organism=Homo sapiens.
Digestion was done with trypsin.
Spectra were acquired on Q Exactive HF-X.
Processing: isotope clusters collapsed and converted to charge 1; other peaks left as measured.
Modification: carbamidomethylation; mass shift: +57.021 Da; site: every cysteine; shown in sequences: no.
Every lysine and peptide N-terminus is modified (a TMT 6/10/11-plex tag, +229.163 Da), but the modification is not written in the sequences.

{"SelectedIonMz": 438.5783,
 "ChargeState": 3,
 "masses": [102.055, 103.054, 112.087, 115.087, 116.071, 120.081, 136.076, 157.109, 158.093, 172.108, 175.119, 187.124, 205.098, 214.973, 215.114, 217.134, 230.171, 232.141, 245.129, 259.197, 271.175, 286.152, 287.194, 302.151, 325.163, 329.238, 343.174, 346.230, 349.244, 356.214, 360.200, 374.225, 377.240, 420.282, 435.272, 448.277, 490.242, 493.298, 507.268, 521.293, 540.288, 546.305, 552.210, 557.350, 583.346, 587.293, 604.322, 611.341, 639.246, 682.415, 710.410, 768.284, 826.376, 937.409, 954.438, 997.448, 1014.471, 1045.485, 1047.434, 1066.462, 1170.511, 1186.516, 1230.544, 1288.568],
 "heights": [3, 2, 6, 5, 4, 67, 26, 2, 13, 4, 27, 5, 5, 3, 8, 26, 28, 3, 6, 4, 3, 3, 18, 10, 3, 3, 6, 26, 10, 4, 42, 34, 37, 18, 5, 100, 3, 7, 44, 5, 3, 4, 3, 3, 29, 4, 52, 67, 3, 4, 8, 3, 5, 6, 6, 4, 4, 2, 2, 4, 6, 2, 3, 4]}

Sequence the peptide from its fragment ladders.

Since the precursor at m/z 438.5783 has charge 3+, its neutral mass is 1312.713 Da.

y ladder (C-terminus first), start = water + proton (19.018):
y1 175.119: +156.101 = R
y2 232.141: +57.022 = G
y 360.200: +128.059 = a gap (could be Q, or A + G, in either order)
y 507.268: +147.068 = F
y 604.322: +97.054 = P
Mass difference, last y ion to MH+: 709.40 = a gap, left open

b ladder (N-terminus first), start = proton (1.007):
b1 377.240: +376.233 = F with the terminal +229.16
b2 448.277: +71.037 = A
b3 611.341: +163.064 = Y
b4 710.410: +99.069 = V

Together the steps give FAYVPF<128.059>GR, with each open stretch written as its mass.

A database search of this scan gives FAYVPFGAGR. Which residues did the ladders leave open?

The gap of 128.059 is GA, calculated 128.059.
Peptide mass: 1312.713 Da (calculated).

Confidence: 99%
Ions assigned: 112.087 (imm(R-NH3)), 120.081 (imm(F)), 136.076 (imm(Y)), 157.109 (y1-H2O), 158.093 (y1-NH3), 175.119 (y1), 205.098 (internal FG), 215.114 (y2-NH3), 217.134 (internal PF-CO), 230.171 (tag ion), 232.141 (y2), 245.129 (internal PF), 286.152 (y3-NH3), 302.151 (internal PFG), 343.174 (y4-NH3), 349.244 (a1), 360.200 (y4), 377.240 (b1), 420.282 (a2), 448.277 (b2), 490.242 (y5-NH3), 507.268 (y5), 583.346 (a3), 587.293 (y6-NH3), 604.322 (y6), 611.341 (b3), 682.415 (a4), 710.410 (b4)